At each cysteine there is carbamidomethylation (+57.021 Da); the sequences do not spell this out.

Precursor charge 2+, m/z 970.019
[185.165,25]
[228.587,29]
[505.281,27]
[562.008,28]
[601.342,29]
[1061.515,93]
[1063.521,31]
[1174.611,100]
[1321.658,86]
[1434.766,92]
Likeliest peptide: KYNVLFITDEVQSGLGR [0.90]
Elemental formula: C87H139N23O27; Share of listed intensity explained: 79%; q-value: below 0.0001; Precursor neutral mass: 1938.023 Da; Order not fixed by the main ion series: K1-V4, T8-R17
Peaks accounted for: y11 (1174.611); y10 (1061.515); y13 (1434.766); y12 (1321.658); b5-NH3 (601.342); b4 (505.281)

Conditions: This one is from Caenorhabditis elegans. Recorded for this sample: material: whole animals, neuronal proteins labelled by TurboID; genotype: pan-neuronal pkc-1(A160E) gain of function; pan-neuronal TurboID; time: young adult; extract: streptavidin-enriched proteins, total peptides. Digest: trypsin. MS2 spectra: HCD, acquired on Q Exactive HF.